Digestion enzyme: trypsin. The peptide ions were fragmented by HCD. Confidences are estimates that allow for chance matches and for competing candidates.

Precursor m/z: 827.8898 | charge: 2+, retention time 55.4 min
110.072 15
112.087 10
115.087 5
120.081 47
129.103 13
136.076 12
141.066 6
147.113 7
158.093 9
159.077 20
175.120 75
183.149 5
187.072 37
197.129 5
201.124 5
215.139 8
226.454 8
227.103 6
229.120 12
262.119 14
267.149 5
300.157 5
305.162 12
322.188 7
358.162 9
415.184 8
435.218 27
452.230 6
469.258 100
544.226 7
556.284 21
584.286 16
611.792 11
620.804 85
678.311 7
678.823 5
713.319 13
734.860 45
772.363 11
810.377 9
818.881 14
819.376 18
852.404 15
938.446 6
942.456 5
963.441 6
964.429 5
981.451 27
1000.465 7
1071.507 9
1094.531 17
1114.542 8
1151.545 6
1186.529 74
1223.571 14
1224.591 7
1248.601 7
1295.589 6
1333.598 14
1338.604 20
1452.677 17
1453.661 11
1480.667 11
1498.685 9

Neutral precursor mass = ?
First m/z − 1.00728, then × 2: 1653.765 Da.

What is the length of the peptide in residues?
The peptide is 13 residues long.

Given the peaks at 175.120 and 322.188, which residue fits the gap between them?
The gap amounts to 147.068; the matching residue is phenylalanine (F) at residue mass 147.068.

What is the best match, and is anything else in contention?
1. GELDELEREDFFR: very high

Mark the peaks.
imm R-NH3 (112.087), imm F (120.081), y(1)-NH3 (158.093), a(2) (159.077), y(1) (175.120), b(2) (187.072), internal LD-CO (201.124), internal LD (229.120), b(3) (300.157), y(2)-NH3 (305.162), y(2) (322.188), internal ELD (358.162), b(4) (415.184), y(6)^2 (435.218), y(3)-NH3 (452.230), y(3) (469.258), b(5) (544.226), y(8)^2 (556.284), y(4) (584.286), y(9)^2 (620.804), y(10)^2 (678.311), y(11)^2 (734.860), prec-H2O^2 (818.881), prec-NH3^2 (819.376), y(6)-NH3 (852.404), b(8) (942.456), y(7)-NH3 (981.451), b(9) (1071.507), y(8)-NH3 (1094.531), b(10) (1186.529), y(9)-NH3 (1223.571), b(11) (1333.598), y(10)-NH3 (1338.604), a(12) (1452.677), b(12) (1480.667)